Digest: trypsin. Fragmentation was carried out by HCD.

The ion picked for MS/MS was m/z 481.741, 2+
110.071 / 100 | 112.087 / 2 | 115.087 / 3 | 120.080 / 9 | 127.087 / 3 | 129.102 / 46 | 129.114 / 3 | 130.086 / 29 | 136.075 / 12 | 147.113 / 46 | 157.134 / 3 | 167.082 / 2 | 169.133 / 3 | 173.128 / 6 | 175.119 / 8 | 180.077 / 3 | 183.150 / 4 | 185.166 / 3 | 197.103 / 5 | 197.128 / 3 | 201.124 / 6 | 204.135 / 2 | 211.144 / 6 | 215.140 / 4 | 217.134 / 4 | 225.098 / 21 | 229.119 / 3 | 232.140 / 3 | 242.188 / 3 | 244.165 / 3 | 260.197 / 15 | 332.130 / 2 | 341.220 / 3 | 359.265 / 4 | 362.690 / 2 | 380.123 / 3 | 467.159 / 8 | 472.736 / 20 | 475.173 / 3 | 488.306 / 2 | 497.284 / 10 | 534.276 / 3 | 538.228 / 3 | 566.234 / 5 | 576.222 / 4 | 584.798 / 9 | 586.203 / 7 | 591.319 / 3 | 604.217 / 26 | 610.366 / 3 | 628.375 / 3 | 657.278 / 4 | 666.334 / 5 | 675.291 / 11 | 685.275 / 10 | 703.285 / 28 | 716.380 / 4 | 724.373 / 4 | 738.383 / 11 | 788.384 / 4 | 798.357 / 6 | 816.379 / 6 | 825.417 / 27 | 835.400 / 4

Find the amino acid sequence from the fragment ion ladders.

The precursor sits at m/z 481.741 with charge 2+, so the neutral mass is 961.467 Da.

Beginning at water plus a proton (19.018), read the y ions from the C-terminus:
y1 147.113: +128.095 = K
y2 260.197: +113.084 = L/I
y3 359.265: +99.068 = V
y4 488.306: +129.041 = E
y5 591.319: +103.013 = C
y6 738.383: +147.064 = F
y7 825.417: +87.034 = S
Gap between the last y ion and the whole peptide (MH+): 137.06 = H

b series, N-terminal residue first, counted from a proton (1.007):
b2 225.098: +224.091 = a gap (could be H + S, in either order)
b? 475.173: +250.075 = residues left unassigned
b? 604.217: +129.044 = E
b? 703.285: +99.068 = V
Beyond the last b ion, up to the whole peptide (MH+, less water): 241.18 = a gap (could be K + L/I, in either order)

The matched peptide reads HSFCEVLK and has a calculated mass of 961.469 Da. These steps cannot tell L from I.

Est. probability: 0.99
Assignments: 110.07 (immonium H); 120.08 (immonium F); 129.10 (y1-H2O); 130.09 (y1-NH3); 147.11 (y1); 197.10 (a2); 201.12 (internal-EV-CO); 225.10 (b2); 229.12 (internal-EV); 242.19 (y2-H2O); 260.20 (y2); 332.13 (internal-CEV); 359.27 (y3); 467.16 (internal-SFCE); 472.74 (prec-H2O++); 475.17 (b4); 488.31 (y4); 576.22 (a5); 586.20 (b5-H2O); 591.32 (y5); 604.22 (b5); 675.29 (a6); 685.28 (b6-H2O); 703.29 (b6); 738.38 (y6); 798.36 (b7-H2O); 825.42 (y7)